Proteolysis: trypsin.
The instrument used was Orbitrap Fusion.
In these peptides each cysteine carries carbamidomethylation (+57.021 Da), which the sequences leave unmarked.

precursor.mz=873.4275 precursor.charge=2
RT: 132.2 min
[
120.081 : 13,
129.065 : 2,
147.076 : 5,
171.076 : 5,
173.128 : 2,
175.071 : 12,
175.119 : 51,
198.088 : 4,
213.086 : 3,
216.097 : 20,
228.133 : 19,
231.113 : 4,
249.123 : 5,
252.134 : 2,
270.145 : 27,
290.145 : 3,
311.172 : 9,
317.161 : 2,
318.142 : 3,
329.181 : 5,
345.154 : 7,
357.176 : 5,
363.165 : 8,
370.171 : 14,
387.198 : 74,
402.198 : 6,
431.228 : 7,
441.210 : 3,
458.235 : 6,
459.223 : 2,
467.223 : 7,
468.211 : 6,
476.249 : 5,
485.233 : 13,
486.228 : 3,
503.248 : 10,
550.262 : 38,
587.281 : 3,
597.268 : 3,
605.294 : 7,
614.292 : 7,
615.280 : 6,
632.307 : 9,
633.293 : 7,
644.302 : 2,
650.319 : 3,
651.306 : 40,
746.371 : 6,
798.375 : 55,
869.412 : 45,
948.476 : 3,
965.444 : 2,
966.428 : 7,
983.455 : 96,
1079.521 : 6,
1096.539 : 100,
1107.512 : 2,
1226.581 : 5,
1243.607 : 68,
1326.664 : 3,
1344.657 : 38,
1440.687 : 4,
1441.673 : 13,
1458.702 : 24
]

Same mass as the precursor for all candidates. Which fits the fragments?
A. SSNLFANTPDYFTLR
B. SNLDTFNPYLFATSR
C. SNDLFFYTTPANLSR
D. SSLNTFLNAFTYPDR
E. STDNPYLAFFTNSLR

D, that is, SSLNTFLNAFTYPDR.

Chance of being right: 0.99
Ions assigned:
m/z 175.119: y1
m/z 290.145: y2
m/z 387.198: y3
m/z 550.262: y4
m/z 651.306: y5
m/z 798.375: y6
m/z 869.412: y7
m/z 983.455: y8
m/z 1096.539: y9
m/z 1243.607: y10
m/z 1344.657: y11
m/z 1458.702: y12
m/z 175.071: b2
m/z 402.198: b4
m/z 503.248: b5
m/z 650.319: b6
m/z 948.476: b9
m/z 370.171: y3-NH3
m/z 965.444: y8-H2O
m/z 966.428: y8-NH3
m/z 1079.521: y9-NH3
m/z 1226.581: y10-NH3
m/z 1440.687: y12-H2O
m/z 1441.673: y12-NH3
m/z 270.145: b3-H2O
m/z 485.233: b5-H2O
m/z 632.307: b6-H2O
m/z 746.371: b7-NH3
m/z 147.076: a2
m/z 198.088: int NT-H2O
m/z 213.086: int PD
m/z 216.097: int NT
m/z 228.133: int LN
m/z 231.113: int TF-H2O
m/z 249.123: int TF
m/z 311.172: int LNT-H2O
m/z 329.181: int LNT
m/z 345.154: int NTF-H2O
m/z 363.165: int NTF
m/z 476.249: int LNTF
m/z 120.081: F immonium